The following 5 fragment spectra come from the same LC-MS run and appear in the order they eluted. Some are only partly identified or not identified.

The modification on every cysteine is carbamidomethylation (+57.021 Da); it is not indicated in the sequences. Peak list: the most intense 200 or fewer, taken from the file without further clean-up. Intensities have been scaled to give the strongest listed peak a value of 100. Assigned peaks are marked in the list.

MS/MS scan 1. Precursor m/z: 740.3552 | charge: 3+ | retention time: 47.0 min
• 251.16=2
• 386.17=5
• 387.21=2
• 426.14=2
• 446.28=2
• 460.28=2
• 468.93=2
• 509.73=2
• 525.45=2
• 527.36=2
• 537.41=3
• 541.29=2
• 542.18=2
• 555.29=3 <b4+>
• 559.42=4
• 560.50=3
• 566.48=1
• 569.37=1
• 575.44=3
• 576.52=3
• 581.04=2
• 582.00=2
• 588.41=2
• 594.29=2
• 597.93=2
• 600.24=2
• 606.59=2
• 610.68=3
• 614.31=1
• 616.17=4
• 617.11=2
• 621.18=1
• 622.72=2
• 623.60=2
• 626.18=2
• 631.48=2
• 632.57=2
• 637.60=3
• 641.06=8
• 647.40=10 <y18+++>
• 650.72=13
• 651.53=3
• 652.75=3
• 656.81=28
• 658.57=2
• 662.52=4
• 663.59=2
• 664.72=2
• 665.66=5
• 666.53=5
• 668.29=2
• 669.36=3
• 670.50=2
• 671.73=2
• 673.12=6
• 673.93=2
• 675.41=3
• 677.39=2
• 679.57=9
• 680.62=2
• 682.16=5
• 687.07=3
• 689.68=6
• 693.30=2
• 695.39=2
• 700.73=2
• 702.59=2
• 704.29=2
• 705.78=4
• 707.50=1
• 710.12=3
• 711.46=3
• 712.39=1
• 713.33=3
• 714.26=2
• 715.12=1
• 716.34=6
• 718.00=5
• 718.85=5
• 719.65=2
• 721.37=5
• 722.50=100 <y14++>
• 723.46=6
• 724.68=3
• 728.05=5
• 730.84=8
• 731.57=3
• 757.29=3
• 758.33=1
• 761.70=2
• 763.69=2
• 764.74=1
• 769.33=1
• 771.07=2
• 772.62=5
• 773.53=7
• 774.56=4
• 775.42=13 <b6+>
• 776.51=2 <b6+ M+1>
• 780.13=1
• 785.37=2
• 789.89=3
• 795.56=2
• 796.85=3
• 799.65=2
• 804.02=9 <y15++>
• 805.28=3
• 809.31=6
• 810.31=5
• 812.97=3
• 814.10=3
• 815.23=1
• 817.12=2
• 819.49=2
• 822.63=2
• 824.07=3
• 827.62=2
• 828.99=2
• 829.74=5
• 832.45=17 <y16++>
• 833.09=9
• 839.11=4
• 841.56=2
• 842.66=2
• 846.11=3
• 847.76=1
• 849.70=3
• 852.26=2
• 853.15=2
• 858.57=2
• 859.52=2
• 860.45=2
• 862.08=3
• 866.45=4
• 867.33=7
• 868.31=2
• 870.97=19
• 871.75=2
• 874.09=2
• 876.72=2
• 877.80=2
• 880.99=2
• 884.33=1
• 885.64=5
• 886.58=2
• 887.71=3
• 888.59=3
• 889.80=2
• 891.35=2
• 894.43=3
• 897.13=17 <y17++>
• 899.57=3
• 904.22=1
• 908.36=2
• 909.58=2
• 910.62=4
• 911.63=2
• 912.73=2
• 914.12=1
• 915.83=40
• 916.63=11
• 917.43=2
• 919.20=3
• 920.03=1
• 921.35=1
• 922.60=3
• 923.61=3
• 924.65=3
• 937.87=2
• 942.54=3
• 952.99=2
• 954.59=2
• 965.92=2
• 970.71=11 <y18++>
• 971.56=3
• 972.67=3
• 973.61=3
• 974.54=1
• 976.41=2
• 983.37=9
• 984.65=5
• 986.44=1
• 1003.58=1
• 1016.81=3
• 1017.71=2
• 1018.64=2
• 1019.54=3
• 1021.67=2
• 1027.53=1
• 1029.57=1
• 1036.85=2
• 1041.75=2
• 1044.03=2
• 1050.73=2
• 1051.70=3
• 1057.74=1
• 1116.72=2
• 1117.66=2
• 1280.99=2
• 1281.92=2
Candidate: DYFEGYPPSSPSFAILKDGK picked at isotope +1
How sure: 90%
Mods: none
Measured neutral mass: 2218.044 Da (M+1 peak)

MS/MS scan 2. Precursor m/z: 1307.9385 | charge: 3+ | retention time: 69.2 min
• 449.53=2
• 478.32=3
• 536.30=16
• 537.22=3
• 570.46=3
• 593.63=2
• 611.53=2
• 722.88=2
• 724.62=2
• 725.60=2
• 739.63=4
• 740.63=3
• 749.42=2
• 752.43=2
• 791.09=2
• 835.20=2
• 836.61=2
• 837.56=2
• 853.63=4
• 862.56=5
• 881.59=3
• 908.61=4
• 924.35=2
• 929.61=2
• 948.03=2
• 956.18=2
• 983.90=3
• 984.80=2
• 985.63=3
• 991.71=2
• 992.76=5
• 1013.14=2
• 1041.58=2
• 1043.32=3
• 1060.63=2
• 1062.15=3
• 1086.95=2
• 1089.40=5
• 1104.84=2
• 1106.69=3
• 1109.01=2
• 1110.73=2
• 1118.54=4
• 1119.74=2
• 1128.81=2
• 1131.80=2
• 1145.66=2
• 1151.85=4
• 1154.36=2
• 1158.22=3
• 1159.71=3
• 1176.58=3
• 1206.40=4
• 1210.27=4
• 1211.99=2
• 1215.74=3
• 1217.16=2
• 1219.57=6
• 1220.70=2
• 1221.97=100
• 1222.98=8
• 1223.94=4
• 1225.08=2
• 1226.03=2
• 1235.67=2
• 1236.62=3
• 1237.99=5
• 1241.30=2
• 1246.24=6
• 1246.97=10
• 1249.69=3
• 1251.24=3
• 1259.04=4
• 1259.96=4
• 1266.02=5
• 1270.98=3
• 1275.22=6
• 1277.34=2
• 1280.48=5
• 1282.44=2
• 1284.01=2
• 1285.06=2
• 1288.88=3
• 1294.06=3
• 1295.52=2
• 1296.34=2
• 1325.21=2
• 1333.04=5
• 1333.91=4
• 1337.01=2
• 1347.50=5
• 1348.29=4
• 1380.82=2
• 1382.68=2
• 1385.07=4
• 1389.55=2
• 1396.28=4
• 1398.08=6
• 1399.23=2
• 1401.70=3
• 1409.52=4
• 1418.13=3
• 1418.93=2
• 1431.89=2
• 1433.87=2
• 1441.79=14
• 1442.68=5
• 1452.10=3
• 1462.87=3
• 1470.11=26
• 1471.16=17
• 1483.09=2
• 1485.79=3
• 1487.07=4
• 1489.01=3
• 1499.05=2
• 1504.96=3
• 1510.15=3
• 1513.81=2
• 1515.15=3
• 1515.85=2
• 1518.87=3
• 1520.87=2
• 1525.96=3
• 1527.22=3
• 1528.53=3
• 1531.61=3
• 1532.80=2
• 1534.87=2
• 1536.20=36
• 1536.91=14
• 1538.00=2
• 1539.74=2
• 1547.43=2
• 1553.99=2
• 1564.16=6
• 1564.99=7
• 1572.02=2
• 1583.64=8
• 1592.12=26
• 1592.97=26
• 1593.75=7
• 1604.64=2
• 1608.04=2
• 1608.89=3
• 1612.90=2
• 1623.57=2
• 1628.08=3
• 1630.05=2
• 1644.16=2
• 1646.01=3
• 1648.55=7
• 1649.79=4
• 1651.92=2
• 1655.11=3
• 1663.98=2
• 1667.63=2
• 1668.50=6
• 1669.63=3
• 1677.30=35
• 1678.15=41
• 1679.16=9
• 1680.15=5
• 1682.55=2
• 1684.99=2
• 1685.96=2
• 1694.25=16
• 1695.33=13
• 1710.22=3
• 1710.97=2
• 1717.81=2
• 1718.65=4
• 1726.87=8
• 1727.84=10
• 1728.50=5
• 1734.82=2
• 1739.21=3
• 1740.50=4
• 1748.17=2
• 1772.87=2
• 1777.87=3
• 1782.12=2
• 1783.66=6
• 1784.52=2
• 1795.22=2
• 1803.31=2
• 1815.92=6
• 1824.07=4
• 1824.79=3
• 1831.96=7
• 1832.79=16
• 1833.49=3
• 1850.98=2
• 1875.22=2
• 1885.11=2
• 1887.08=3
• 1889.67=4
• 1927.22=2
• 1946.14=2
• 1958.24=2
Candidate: unassigned
Measured neutral mass: 3920.794 Da

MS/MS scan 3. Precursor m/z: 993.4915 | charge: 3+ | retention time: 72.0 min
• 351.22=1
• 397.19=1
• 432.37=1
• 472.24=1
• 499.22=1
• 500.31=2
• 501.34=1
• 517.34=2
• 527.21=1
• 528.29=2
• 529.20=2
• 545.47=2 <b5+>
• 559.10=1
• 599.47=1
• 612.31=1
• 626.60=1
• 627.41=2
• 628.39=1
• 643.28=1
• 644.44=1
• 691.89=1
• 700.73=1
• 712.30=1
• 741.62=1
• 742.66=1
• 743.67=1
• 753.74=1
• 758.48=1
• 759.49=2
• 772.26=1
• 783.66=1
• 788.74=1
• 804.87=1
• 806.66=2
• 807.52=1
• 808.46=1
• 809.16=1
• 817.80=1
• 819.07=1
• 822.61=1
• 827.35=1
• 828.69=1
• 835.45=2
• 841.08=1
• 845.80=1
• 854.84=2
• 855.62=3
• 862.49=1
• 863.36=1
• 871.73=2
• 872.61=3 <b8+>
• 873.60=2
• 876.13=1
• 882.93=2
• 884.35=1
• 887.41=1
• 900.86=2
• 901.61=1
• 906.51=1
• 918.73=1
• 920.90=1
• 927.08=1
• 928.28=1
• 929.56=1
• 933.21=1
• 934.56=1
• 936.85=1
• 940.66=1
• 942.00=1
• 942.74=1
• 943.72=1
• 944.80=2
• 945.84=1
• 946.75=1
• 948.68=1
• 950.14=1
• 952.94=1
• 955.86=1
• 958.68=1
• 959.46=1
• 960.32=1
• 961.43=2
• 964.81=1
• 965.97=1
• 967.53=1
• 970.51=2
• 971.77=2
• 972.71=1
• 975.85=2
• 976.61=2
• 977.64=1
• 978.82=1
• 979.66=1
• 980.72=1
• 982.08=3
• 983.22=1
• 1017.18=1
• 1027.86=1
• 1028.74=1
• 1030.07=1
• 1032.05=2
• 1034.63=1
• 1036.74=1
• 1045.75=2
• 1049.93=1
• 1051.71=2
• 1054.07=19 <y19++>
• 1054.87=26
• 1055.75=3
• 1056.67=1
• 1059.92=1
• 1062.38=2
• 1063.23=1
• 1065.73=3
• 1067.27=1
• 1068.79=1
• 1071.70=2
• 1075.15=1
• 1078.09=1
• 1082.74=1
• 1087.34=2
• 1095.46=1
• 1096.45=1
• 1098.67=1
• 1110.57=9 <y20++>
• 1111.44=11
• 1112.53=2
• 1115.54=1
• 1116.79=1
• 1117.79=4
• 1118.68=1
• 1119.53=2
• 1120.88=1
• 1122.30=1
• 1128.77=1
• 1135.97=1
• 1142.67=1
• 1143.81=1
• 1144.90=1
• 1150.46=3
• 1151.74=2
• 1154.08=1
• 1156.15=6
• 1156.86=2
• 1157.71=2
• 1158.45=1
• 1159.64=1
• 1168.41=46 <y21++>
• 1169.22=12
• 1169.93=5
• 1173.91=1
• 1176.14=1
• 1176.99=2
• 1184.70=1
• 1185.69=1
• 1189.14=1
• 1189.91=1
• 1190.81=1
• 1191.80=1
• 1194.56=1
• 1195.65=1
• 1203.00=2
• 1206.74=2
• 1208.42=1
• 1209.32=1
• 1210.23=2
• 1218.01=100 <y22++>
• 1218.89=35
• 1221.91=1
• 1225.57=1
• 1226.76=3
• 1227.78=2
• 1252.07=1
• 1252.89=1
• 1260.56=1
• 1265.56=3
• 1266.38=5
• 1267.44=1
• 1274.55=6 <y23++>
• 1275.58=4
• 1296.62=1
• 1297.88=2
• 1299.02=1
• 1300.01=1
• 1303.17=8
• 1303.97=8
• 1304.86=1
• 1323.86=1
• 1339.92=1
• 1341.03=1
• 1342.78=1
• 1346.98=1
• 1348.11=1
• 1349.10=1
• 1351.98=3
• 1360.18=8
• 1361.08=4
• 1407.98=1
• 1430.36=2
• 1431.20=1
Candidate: MENGIVDLPATLAEALEEFKSN(deam)EVMVK
How sure: 50%
Measured neutral mass: 2977.453 Da

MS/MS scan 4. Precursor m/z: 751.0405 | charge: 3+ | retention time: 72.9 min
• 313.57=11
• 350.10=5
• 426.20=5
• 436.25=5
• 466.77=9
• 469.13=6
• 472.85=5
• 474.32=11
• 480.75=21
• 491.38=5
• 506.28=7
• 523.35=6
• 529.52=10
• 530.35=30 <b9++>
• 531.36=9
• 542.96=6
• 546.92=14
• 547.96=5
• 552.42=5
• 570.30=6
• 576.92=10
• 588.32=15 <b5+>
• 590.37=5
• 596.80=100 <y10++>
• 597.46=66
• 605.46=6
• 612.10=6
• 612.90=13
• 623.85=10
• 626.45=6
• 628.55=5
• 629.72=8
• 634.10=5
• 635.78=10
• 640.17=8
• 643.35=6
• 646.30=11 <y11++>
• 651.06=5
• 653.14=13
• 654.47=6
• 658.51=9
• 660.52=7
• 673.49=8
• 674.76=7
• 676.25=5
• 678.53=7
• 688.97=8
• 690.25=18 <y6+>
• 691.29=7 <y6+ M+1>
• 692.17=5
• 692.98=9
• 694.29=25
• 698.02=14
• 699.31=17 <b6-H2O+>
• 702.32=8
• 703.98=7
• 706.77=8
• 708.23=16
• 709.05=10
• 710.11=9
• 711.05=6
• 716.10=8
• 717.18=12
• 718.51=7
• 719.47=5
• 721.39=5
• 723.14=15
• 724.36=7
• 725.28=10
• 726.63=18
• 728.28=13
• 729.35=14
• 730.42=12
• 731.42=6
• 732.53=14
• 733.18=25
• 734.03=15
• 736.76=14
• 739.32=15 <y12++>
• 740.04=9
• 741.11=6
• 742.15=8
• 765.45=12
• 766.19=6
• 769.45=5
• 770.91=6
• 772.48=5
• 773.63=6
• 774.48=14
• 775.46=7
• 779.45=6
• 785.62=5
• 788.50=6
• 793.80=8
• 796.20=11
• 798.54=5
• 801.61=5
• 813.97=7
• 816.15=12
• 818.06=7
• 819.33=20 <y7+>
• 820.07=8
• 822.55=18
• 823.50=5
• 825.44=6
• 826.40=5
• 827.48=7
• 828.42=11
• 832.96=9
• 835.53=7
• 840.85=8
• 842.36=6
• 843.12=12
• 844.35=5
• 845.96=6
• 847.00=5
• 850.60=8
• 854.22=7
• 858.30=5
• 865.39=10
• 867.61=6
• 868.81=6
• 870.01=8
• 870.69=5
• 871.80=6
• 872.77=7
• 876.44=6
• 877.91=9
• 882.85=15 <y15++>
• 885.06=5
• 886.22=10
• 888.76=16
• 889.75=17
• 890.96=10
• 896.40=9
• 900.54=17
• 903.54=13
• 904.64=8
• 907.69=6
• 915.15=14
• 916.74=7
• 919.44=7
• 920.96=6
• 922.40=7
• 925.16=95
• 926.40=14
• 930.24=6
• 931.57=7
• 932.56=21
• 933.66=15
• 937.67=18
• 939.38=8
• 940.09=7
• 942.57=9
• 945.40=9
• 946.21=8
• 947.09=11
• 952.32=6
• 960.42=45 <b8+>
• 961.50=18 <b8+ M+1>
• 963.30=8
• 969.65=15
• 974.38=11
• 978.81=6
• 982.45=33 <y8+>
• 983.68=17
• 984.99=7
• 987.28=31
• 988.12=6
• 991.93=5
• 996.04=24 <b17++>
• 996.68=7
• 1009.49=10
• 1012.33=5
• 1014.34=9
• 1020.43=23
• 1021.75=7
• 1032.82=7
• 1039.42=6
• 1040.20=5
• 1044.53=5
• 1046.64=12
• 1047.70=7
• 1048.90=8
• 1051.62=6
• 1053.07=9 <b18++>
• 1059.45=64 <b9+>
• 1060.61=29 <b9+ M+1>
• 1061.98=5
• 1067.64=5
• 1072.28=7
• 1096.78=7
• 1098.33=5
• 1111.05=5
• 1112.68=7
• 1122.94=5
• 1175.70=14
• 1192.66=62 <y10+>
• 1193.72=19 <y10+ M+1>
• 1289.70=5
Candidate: (+26)-IFVTTEGWVPIYEKDSVNQ
How sure: 80%
Measured neutral mass: 2250.100 Da

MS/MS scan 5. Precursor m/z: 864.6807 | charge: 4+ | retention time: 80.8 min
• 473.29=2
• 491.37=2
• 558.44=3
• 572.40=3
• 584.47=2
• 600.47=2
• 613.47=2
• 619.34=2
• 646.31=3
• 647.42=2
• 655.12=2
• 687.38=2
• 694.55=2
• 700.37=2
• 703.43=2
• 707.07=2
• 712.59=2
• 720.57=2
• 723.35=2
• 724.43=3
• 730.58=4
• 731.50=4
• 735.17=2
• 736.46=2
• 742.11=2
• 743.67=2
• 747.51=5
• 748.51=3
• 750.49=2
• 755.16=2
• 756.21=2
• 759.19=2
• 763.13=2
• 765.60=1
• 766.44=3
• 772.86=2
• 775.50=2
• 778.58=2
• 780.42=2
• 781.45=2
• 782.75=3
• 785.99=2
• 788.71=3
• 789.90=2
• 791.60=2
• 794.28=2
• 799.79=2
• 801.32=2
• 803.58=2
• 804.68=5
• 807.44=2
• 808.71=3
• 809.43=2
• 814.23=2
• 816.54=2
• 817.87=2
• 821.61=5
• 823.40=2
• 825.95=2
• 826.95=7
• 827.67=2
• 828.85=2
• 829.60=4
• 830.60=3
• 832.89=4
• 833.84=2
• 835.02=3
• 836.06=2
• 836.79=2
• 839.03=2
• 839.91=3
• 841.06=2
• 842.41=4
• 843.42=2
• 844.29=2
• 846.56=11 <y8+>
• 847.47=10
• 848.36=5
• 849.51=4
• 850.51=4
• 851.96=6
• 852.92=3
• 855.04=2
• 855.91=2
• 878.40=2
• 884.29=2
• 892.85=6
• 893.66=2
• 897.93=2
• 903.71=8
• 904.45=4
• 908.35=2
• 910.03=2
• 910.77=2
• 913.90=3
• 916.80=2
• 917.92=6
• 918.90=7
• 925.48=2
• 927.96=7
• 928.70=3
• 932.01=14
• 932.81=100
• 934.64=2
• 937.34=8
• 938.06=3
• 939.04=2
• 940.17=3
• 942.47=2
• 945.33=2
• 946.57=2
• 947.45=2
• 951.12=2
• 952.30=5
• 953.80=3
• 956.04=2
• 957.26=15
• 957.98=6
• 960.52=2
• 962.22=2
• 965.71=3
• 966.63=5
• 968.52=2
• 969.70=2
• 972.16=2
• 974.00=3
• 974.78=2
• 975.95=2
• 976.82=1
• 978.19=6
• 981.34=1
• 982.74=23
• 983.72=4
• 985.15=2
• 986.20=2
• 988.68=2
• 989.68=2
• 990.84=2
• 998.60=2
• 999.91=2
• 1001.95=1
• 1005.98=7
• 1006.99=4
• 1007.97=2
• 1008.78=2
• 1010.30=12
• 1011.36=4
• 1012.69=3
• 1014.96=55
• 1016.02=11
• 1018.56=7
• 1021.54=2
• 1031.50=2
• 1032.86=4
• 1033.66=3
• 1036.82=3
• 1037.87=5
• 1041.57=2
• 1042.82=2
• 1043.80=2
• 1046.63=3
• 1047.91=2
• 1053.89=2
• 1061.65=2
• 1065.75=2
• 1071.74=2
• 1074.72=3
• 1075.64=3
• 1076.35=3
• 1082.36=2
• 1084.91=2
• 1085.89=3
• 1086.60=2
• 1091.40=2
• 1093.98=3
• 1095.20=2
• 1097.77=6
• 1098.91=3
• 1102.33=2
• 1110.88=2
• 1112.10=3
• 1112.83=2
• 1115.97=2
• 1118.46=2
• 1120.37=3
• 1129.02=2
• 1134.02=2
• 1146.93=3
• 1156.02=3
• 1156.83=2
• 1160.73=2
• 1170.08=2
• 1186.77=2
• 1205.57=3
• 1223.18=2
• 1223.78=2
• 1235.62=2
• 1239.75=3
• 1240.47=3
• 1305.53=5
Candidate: KKFLEADIGITGCN(deam)FAIADTGSVSLVTNEGNGR
How sure: 50%
Not ruled out: KKFLEADIGITGCNFAIADTGSVSLVTNEGNGR picked at isotope +1 (prob. 20%)
Measured neutral mass: 3454.694 Da

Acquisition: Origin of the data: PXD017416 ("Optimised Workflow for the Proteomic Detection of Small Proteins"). The specimen is from Bacillus subtilis subsp. subtilis str. 168. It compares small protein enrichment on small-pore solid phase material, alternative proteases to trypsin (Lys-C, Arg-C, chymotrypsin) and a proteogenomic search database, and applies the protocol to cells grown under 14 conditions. The sample: strain: 168 trp+; material: cells (intracellular proteins); extract: Arg-C digest; method: LTQ Orbitrap Elite, CID. The peptides come from proteins digested with trypsin. Peptide fragmentation: CID. Fragment masses are of low resolution, good to about 0.5 m/z.